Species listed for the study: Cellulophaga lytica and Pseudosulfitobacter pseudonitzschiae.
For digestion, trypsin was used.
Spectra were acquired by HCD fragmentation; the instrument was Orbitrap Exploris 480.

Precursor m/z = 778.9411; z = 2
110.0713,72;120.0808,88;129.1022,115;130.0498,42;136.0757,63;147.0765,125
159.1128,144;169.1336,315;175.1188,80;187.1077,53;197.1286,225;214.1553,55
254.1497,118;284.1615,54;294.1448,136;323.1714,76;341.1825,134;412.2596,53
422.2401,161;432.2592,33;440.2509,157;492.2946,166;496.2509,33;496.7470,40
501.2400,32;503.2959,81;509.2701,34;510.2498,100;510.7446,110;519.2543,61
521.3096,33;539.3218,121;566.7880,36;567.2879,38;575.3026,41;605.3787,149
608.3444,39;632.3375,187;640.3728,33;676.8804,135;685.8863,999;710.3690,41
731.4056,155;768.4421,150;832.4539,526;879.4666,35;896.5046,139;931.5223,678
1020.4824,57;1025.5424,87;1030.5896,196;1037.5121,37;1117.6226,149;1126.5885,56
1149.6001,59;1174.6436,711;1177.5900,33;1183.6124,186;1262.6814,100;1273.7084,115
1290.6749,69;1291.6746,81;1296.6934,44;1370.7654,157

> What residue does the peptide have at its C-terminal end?
Arginine, R.

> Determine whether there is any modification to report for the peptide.
No modifications to list.

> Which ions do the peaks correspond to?
175.1188,y1
432.2592,y4
503.2959,y5
632.3375,y6
731.4056,y7
832.4539,y8
931.5223,y9
1030.5896,y10
1117.6226,y11
1174.6436,y12
1273.7084,y13
1370.7654,y14
685.8863,y14(2+)
187.1077,b2
284.1615,b3
440.2509,b5
676.8804,y14-H2O(2+)
422.2401,b5-H2O
509.2701,b6-H2O
608.3444,b7-H2O
159.1128,a2
169.1336,internal VP-CO
197.1286,internal VP
254.1497,internal PVG
341.1825,internal PVGS
539.3218,internal PVGSVV

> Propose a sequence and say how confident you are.
- SVPVGSVVTVEAAVSR (0.99)
Likely co-fragmented peptide: QLKDGHATGEIGTEQYIGFLR (3+), giving y4 492.2946, y5 605.3787, y6 768.4421, y7 896.5046, y8 1025.5424, y9 1126.5885, y10 1183.6124, y11 1296.6934